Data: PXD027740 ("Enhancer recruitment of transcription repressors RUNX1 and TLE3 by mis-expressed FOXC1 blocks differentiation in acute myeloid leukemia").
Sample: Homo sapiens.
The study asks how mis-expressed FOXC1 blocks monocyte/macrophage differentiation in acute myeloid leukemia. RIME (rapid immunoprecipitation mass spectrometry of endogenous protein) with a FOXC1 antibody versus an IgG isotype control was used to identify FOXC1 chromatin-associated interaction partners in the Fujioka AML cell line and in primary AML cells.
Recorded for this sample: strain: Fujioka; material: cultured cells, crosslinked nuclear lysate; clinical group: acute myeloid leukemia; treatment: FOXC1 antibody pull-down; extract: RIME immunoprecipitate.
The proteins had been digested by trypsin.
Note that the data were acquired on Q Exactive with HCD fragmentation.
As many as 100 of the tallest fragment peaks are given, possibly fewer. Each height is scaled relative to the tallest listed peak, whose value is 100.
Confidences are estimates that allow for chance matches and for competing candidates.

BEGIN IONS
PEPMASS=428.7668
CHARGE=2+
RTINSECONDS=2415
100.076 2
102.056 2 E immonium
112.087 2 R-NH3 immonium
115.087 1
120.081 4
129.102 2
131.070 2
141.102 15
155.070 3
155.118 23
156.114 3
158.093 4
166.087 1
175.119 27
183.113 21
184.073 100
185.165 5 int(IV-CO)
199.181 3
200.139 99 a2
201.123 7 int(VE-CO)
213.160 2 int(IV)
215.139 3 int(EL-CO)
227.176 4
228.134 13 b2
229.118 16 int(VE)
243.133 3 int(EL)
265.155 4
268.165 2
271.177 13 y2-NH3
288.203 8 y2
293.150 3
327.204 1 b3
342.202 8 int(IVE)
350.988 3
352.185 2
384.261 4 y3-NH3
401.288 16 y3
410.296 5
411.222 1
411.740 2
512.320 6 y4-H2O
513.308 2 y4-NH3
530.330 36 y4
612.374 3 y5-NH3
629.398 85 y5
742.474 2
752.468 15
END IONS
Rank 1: NIVELRL
Estimated probability: 0.50
Alternative assignments: NLVEIRL (0.50)
Measured neutral mass: 855.519 Da